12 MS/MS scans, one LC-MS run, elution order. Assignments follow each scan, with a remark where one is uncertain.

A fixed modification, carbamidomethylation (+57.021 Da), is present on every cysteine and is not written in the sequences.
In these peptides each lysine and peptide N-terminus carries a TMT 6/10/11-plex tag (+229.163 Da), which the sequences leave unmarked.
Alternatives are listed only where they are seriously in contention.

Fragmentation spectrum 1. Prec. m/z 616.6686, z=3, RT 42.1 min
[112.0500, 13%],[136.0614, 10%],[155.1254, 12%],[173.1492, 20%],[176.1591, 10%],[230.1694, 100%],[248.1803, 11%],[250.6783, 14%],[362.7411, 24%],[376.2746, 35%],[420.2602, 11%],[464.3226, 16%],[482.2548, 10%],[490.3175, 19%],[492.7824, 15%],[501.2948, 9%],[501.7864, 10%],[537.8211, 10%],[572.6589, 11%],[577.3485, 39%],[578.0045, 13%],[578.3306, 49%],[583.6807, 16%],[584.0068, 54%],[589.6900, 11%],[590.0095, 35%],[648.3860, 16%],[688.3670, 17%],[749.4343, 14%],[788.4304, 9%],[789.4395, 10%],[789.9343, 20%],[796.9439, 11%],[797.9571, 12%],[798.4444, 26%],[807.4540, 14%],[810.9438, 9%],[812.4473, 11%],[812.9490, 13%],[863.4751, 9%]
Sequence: RRLS(ph)YNTASNK 0.99
PTMs: phosphorylation on S4
Formula: C70[13C]8H133N22[15N]2O25P
Precursor error: +1.0 ppm
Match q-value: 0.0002
Matched peaks: 230.1694 is whole tag; 362.7411 is b4-H3PO4^2; 376.2746 is y1; 490.3175 is y2; 501.2948 is b6-H3PO4^2; 577.3485 is y3; 584.0068 is precursor-H3PO4^3; 648.3860 is y4; 749.4343 is y5; 863.4751 is y6

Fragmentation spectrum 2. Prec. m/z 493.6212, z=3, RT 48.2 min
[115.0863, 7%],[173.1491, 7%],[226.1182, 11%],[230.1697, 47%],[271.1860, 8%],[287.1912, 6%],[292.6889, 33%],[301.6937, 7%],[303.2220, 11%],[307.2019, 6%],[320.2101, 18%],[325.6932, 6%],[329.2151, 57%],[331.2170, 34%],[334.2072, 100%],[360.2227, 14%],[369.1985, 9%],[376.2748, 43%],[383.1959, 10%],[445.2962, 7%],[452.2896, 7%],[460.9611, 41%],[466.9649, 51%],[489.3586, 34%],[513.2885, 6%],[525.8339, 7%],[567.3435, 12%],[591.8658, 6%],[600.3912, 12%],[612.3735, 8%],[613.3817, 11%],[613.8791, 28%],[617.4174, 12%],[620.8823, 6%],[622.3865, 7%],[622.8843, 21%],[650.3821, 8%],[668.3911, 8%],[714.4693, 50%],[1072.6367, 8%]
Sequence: TPRT(ph)PQLK 0.99
PTMs: phosphorylation on T4
Formula: C57[13C]8H114N15[15N]2O19P
Precursor error: -0.4 ppm
Matched peaks: 226.1182 is int. PQ; 230.1697 is whole tag; 292.6889 is b3^2; 303.2220 is a1; 331.2170 is b1; 334.2072 is b4-H3PO4^2; 376.2748 is y1; 383.1959 is b4^2; 460.9611 is precursor-H3PO4^3; 489.3586 is y2; 525.8339 is y7-H3PO4^2; 567.3435 is b3-NH3; 600.3912 is y3-NH3; 617.4174 is y3; 714.4693 is y4

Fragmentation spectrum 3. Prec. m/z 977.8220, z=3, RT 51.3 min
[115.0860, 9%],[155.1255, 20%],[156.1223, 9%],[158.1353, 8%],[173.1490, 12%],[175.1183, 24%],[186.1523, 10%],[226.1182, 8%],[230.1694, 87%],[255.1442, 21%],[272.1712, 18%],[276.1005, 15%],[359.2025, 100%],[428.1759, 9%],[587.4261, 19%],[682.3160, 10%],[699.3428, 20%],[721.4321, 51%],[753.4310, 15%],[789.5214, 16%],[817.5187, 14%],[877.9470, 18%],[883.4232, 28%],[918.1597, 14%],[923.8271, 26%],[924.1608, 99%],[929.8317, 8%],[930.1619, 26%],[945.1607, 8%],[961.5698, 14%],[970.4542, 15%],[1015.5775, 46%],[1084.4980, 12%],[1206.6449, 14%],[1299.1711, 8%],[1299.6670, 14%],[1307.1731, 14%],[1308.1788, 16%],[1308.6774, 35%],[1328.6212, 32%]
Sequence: KTEM(ox)DKS(ph)PFNSPSPQDSPR 0.99
PTMs: oxidation on M4 and phosphorylation on S7
Formula: C114[13C]12H203N29[15N]3O43PS
Precursor error: -0.4 ppm
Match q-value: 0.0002
Matched peaks: 175.1183 is y1; 230.1694 is whole tag; 255.1442 is y2-NH3; 272.1712 is y2; 359.2025 is y3; 428.1759 is int. SPQD; 587.4261 is b1; 682.3160 is y6-NH3; 699.3428 is y6; 753.4310 is b7-H3PO4^2; 789.5214 is a3; 817.5187 is b3; 877.9470 is y14-H3PO4^2; 883.4232 is y8; 945.1607 is precursor-H3PO4^3; 970.4542 is y9; 1015.5775 is b5-CH4SO; 1084.4980 is y10; 1328.6212 is y12

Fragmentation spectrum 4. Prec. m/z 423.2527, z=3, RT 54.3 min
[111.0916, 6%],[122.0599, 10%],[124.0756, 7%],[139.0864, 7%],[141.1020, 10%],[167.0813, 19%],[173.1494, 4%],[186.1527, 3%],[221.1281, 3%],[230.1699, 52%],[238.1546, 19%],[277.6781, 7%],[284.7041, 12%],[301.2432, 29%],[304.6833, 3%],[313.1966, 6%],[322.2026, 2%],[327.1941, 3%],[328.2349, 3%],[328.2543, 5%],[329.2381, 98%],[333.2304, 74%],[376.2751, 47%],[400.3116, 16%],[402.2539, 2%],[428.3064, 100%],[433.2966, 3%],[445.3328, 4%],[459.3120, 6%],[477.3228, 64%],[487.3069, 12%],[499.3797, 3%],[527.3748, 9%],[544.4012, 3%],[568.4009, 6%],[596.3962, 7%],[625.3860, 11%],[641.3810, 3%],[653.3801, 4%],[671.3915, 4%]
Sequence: VVVS(ph)PTK 0.99
PTMs: phosphorylation on S4
Formula: C49[13C]8H101N10[15N]2O17P
Precursor error: +0.7 ppm
Matched peaks: 230.1699 is whole tag; 301.2432 is a1; 322.2026 is y4-H3PO4^2; 329.2381 is b1; 376.2751 is y1; 400.3116 is a2; 428.3064 is b2; 459.3120 is y2-H2O; 477.3228 is y2; 499.3797 is a3; 527.3748 is b3; 596.3962 is b4-H3PO4

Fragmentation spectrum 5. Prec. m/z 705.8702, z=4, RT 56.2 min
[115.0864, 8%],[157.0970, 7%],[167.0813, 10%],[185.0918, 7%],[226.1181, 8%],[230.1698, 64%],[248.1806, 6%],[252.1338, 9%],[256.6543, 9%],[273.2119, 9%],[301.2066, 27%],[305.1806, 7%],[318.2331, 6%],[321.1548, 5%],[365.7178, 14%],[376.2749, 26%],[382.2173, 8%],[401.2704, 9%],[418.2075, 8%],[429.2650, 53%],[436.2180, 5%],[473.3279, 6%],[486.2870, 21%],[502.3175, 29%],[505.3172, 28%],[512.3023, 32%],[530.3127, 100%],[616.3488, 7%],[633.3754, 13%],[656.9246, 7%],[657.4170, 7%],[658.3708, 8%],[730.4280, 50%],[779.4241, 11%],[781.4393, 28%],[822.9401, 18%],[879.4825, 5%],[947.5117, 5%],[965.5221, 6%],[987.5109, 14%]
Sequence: AQTPPGPSLSGSKS(ph)PCPQEK 0.80; AQTPPGPSLSGS(ph)KSPCPQEK 0.15
The peaks do not settle the modification site.
Matched peaks for the first candidate: 157.0970 is int. PS-CO; 167.0813 is int. PS-H2O; 185.0918 is int. PS; 226.1181 is int. PQ; 230.1698 is whole tag; 252.1338 is int. PPG; 273.2119 is a1; 301.2066 is b1; 365.7178 is y4^2; 376.2749 is y1; 401.2704 is a2; 429.2650 is b2; 436.2180 is int. PPGPS; 502.3175 is a3; 505.3172 is y2; 512.3023 is b3-H2O; 530.3127 is b3; 616.3488 is y3-NH3; 633.3754 is y3; 730.4280 is y4; 779.4241 is y10-H3PO4^2; 781.4393 is b6; 822.9401 is y11-H3PO4^2; 879.4825 is y12-H3PO4^2; 947.5117 is b8-H2O; 965.5221 is b8; 987.5109 is y6

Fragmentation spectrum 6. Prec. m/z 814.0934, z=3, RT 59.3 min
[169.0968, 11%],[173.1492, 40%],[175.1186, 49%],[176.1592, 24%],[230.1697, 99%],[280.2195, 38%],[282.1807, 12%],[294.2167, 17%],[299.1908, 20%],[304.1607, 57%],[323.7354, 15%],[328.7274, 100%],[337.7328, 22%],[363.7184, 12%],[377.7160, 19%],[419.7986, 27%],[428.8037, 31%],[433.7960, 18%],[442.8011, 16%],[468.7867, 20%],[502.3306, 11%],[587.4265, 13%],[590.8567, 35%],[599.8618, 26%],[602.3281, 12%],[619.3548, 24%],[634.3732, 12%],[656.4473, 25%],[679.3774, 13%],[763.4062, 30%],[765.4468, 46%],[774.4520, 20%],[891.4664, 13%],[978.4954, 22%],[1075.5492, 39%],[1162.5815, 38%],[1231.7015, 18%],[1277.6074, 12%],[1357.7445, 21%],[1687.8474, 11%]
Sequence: KS(ph)PLAQDSPSQGSPALYR 0.99
PTMs: phosphorylation on S2
Formula: C98[13C]8H173N26[15N]2O35P
Precursor error: +0.8 ppm
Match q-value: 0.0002
Matched peaks: 169.0968 is int. PA; 175.1186 is y1; 230.1697 is whole tag; 282.1807 is int. PLA; 294.2167 is b1^2; 328.7274 is b2-H3PO4^2; 377.7160 is b2^2; 433.7960 is b4-H3PO4^2; 587.4265 is b1; 590.8567 is b7-H3PO4^2; 602.3281 is y5-NH3; 619.3548 is y5; 634.3732 is b8-H3PO4^2; 656.4473 is b2-H3PO4; 763.4062 is y7; 891.4664 is y8; 978.4954 is y9; 1075.5492 is y10; 1162.5815 is y11; 1277.6074 is y12

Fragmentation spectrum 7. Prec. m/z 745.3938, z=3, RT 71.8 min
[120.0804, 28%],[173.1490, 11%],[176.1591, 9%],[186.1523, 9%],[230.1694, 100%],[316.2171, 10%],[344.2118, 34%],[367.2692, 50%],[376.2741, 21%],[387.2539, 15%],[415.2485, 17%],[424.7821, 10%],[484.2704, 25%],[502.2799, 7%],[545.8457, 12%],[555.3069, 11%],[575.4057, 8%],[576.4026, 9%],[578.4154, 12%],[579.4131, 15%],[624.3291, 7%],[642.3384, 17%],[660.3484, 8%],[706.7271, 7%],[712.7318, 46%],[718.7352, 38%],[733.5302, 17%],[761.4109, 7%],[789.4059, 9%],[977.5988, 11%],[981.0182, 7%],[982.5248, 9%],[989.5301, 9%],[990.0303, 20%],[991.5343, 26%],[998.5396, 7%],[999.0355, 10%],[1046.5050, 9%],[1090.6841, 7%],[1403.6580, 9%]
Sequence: NASAS(ph)FQELEDKK 0.85; NAS(ph)ASFQELEDKK 0.10
The peaks do not settle the modification site.
PTMs: phosphorylation on S5
Formula: C86[13C]12H160N20[15N]3O33P
Precursor error: -0.2 ppm
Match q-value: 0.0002
Matched peaks for the first candidate: 120.0804 is imm. F; 230.1694 is whole tag; 316.2171 is a1; 344.2118 is b1; 367.2692 is y2^2; 376.2741 is y1; 387.2539 is a2; 415.2485 is b2; 424.7821 is y3^2; 484.2704 is b3-H2O; 502.2799 is b3; 545.8457 is y5^2; 555.3069 is b4-H2O; 642.3384 is b5-H3PO4; 712.7318 is precursor-H3PO4^3; 733.5302 is y2; 789.4059 is b6-H3PO4; 977.5988 is y4; 1046.5050 is b8-H3PO4; 1090.6841 is y5; 1403.6580 is b11-H3PO4

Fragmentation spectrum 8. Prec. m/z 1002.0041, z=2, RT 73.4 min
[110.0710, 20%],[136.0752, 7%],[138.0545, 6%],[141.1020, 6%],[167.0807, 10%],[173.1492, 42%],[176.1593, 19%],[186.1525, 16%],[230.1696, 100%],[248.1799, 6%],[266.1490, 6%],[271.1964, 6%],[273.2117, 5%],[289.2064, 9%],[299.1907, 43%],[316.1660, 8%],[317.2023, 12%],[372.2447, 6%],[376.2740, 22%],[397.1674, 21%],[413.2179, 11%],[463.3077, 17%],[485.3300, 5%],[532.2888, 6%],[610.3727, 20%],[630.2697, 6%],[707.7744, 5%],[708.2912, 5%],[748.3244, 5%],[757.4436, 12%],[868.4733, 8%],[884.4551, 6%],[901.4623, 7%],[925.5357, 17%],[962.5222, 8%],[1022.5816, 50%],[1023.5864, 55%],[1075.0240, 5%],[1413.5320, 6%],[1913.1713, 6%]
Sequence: S(ph)PGNTSQPPAFFSK 0.98
PTMs: phosphorylation on S1
Formula: C82[13C]8H138N19[15N]2O28P
Precursor error: -1.5 ppm
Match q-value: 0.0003
Matched peaks: 230.1696 is whole tag; 266.1490 is int. PPA; 316.1660 is int. PAF; 376.2740 is y1; 397.1674 is b1; 413.2179 is int. PPAF; 463.3077 is y2; 610.3727 is y3; 748.3244 is b5-H2O; 757.4436 is y4; 925.5357 is y6; 1022.5816 is y7; 1023.5864 is y7 iso1

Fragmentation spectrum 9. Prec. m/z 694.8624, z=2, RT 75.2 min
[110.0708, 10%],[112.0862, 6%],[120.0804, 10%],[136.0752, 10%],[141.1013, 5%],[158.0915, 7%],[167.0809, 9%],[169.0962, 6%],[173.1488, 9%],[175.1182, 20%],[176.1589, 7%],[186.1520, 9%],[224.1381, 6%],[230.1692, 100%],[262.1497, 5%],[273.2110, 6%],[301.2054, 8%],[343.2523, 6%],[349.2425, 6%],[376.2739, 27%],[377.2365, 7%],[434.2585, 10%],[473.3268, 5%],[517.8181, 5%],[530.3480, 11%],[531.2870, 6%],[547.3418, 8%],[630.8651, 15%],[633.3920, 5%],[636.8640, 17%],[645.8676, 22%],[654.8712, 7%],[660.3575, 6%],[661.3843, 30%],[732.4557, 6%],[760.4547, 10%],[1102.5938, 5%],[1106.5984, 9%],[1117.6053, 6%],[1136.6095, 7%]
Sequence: FGLNVS(ph)SISR 0.50; FGLNVSS(ph)ISR 0.45; FGLNVSSIS(ph)R 0.05
The peaks do not settle the modification site.
Matched peaks for the first candidate: 112.0862 is imm. R-NH3; 120.0804 is imm. F; 158.0915 is y1-NH3; 175.1182 is y1; 230.1692 is whole tag; 262.1497 is y2; 349.2425 is a1; 377.2365 is b1; 434.2585 is b2; 531.2870 is y5-H3PO4; 547.3418 is b3; 633.3920 is a4; 645.8676 is precursor-H3PO4^2; 661.3843 is b4; 732.4557 is a5; 760.4547 is b5

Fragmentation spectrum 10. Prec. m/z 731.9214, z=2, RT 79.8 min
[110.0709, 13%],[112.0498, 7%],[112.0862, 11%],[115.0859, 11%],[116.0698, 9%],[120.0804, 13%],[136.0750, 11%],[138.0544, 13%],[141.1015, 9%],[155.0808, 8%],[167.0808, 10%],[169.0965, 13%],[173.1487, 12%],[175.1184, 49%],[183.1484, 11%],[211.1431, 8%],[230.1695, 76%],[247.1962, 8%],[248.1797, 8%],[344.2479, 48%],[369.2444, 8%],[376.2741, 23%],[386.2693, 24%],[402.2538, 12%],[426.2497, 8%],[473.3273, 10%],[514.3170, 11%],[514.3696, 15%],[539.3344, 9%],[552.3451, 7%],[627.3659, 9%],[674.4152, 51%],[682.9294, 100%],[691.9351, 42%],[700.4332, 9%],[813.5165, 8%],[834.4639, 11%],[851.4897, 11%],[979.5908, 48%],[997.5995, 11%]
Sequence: RPS(ph)LGELLLR 0.99
PTMs: phosphorylation on S3
Formula: C59[13C]4H113N17[15N]O19P
Precursor error: +0.7 ppm
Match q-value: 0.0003
Matched peaks: 112.0862 is imm. R-NH3; 175.1184 is y1; 230.1695 is whole tag; 386.2693 is b1; 426.2497 is b6-H3PO4^2; 514.3696 is y4; 539.3344 is b8-H3PO4^2; 552.3451 is b3-H3PO4; 682.9294 is precursor-H3PO4^2; 700.4332 is y6; 813.5165 is y7; 851.4897 is b6-H3PO4; 979.5908 is y9-H3PO4

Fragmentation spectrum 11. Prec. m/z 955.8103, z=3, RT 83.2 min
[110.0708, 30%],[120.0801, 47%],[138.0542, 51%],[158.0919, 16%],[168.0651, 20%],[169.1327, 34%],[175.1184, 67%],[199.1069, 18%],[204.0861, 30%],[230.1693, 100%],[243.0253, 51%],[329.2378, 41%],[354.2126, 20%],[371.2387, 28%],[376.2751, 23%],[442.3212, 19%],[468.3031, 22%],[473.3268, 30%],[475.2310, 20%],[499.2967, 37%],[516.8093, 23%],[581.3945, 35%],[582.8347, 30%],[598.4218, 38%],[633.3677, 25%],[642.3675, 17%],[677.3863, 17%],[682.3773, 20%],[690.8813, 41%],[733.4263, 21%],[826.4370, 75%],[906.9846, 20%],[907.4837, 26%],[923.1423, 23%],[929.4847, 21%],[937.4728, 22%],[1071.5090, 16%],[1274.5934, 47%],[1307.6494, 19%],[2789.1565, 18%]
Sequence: VLRPPGGGSNFS(ph)LGFDEPTEQPVR 0.55; VLRPPGGGS(ph)NFSLGFDEPTEQPVR 0.35
The peaks do not settle the modification site.
Matched peaks for the first candidate: 120.0801 is imm. F; 158.0919 is y1-NH3; 175.1184 is y1; 199.1069 is int. PT; 230.1693 is whole tag; 329.2378 is b1; 354.2126 is y3-NH3; 371.2387 is y3; 442.3212 is b2; 499.2967 is y4; 516.8093 is b9-H2O^2; 581.3945 is b3-NH3; 582.8347 is b10^2; 598.4218 is b3; 690.8813 is b12-H3PO4^2; 826.4370 is y7; 906.9846 is b16-H3PO4^2; 907.4837 is b16-H3PO4^2 iso1; 923.1423 is precursor-H3PO4^3; 937.4728 is y8-H2O; 1274.5934 is y11

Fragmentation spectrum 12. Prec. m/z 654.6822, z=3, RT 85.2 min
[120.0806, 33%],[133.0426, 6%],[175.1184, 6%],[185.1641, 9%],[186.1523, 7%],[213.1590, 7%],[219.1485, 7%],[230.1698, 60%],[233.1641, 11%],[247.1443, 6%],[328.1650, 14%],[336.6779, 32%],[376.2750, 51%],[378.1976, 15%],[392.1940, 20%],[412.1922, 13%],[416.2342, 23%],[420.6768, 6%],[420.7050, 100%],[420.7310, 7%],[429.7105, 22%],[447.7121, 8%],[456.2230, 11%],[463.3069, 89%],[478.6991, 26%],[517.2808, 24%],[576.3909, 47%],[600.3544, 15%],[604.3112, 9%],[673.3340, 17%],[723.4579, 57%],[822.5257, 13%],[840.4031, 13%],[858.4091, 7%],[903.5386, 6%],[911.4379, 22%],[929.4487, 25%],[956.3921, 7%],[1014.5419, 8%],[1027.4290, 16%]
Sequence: ADTSS(ph)QGALVFLSK 0.95; ADTS(ph)SQGALVFLSK 0.05
The peaks do not settle the modification site.
PTMs: phosphorylation on S5
Formula: C78[13C]8H143N18[15N]2O29P
Precursor error: -1.5 ppm
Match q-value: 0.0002
Matched peaks for the first candidate: 120.0806 is imm. F; 185.1641 is int. LV-CO; 213.1590 is int. LV; 219.1485 is int. VF-CO; 230.1698 is whole tag; 247.1443 is int. VF; 376.2750 is y1; 416.2342 is b2; 463.3069 is y2; 517.2808 is b3; 576.3909 is y3; 604.3112 is b4; 673.3340 is b5-H3PO4; 723.4579 is y4; 822.5257 is y5; 858.4091 is b7-H3PO4; 929.4487 is b8-H3PO4; 956.3921 is b7; 1027.4290 is b8

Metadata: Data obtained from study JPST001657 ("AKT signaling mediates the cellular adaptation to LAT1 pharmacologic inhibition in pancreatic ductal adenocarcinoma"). The analysed material came from Homo sapiens. Proteins were digested with trypsin. Instrument | Q Exactive.